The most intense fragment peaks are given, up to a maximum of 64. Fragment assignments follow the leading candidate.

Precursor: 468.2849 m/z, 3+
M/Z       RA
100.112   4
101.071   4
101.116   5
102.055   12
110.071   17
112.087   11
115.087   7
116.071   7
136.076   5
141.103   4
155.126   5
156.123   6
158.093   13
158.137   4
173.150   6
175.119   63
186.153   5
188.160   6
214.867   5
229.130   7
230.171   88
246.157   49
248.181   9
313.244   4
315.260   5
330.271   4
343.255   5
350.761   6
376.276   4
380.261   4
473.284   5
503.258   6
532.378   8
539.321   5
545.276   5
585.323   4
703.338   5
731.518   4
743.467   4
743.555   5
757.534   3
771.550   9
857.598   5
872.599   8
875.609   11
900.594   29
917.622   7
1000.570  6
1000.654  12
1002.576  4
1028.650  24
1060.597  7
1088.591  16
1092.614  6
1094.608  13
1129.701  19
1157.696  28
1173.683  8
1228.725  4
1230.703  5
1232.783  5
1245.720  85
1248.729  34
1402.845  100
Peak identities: {"101.071": "immonium Q", "102.055": "immonium E", "112.087": "immonium R-17", "158.093": "y1-17", "175.119": "y1", "229.130": "y2-17", "230.171": "tag ion", "246.157": "y2", "315.260": "a1", "343.255": "b1", "350.761": "b2^2", "503.258": "y4", "703.338": "y6", "743.555": "a3", "771.550": "b3", "872.599": "a4", "900.594": "b4", "1000.654": "a5", "1028.650": "b5", "1060.597": "y7", "1129.701": "a6", "1157.696": "b6", "1228.725": "b7", "1402.845": "prec"}
Candidate: [TMT6plex]-LK[TMT6plex]AEQEAR, 0.99
Mods: a TMT 6/10/11-plex tag on the N-terminus and a TMT 6/10/11-plex tag on K2; Molecular formula: C55[13C]8H109N15[15N]2O18; Theoretical neutral mass: 1401.8346 Da; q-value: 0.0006; Source protein: Macoilin (MACO1, Q8N5G2)

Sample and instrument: Biological source: Homo sapiens. Protease for the digest: trypsin. Measurements were performed with Q Exactive HF-X as the instrument. Fragment peaks have been charge-reduced to 1+ wherever their charge could be determined.